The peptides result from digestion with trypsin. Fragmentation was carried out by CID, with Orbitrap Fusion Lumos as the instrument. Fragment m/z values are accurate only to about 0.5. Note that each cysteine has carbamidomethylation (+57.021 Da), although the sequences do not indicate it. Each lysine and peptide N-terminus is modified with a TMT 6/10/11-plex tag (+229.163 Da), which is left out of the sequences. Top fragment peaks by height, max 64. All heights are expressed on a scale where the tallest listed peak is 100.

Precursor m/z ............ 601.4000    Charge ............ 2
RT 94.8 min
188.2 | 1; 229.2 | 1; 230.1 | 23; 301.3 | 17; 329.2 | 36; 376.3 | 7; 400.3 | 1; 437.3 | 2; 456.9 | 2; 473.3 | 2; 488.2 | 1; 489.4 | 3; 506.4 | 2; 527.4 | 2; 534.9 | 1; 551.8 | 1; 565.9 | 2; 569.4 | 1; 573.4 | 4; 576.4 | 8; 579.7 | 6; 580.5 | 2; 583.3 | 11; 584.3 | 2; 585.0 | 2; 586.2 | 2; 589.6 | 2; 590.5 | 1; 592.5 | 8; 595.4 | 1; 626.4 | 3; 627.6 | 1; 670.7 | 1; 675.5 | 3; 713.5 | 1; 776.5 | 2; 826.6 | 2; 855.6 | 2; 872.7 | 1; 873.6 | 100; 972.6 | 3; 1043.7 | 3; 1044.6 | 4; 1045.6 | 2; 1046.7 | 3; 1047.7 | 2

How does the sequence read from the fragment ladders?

From precursor m/z 601.4000 and charge 2+, the neutral mass comes to 1200.785 Da.

y series, read from the C-terminus, starting from water plus a proton (19.018):
y1 376.3: +357.3 = K(+229.16)
y2 489.4: +113.1 = L/I
y3 576.4: +87.0 = S
y4 675.5: +99.1 = V
y6 873.6: +198.1 = a gap that could be P + T, or V + V
From the final y ion to the full peptide (MH+): 328.2 = V with the terminal +229.16

b series, read from the N-terminus, starting from a proton (1.007):
b1 329.2: +328.2 = V with the terminal +229.16
b(n) 626.4: +297.2 = a gap that could be C(+57.02) + H
b(n) 713.5: +87.1 = S
b(n) 826.6: +113.1 = L/I
Beyond the last b ion, up to the whole peptide (MH+, less water): 357.2 = K(+229.16)

Result: V{198.1}VSLK, incomplete where a mass is shown. I and L are not distinguished.

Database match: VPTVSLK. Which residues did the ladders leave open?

The gap of 198.1 is PT, calculated 198.100.
The whole peptide comes to 1200.785 Da, against 1200.785 measured.

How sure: 99%
Peak annotations: {"301.3": "a1", "329.2": "b1", "376.3": "y1", "489.4": "y2", "576.4": "y3", "592.5": "p-H2O^2", "626.4": "b4", "675.5": "y4", "713.5": "b5", "826.6": "b6", "855.6": "y6-H2O", "873.6": "y6"}